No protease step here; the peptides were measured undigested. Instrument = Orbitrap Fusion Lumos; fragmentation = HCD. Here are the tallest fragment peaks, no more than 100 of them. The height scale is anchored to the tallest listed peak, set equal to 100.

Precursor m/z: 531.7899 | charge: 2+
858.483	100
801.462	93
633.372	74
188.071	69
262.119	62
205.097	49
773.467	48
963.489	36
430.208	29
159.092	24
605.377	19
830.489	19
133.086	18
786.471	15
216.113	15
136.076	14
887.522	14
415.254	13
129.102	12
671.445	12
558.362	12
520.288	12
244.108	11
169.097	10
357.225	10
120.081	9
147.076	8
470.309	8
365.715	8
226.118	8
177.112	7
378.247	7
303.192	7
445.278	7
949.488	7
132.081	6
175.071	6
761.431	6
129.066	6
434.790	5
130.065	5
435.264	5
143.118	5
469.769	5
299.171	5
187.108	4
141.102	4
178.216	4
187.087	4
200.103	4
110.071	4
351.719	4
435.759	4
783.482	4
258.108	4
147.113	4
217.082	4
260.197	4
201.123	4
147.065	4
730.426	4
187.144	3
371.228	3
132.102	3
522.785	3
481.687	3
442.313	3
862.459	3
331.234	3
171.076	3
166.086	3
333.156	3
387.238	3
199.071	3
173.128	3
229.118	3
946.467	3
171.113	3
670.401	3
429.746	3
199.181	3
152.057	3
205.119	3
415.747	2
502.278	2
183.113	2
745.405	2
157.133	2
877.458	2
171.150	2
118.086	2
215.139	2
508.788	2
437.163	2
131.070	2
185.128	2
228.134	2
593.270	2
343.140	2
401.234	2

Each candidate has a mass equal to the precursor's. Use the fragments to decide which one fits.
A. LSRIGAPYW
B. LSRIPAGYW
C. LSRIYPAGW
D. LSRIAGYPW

(C)

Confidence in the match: confident, 99%
Fragment ions:
- 205.097: y1
- 262.119: y2
- 333.156: y3
- 430.208: y4
- 593.270: y5
- 862.459: y7
- 949.488: y8
- 201.123: b2
- 357.225: b3
- 470.309: b4
- 633.372: b5
- 730.426: b6
- 365.715: b6 2+
- 801.462: b7
- 401.234: b7 2+
- 858.483: b8
- 429.746: b8 2+
- 187.087: y1-H2O
- 244.108: y2-H2O
- 183.113: b2-H2O
- 173.128: a2
- 442.313: a4
- 605.377: a5
- 773.467: a7
- 830.489: a8
- 522.785: p-H2O 2+
- 129.066: AG internal
- 141.102: PA-CO internal
- 169.097: PA internal
- 226.118: PAG internal
- 520.288: SRIY internal
- 136.076: imm(Y)
- 159.092: imm(W)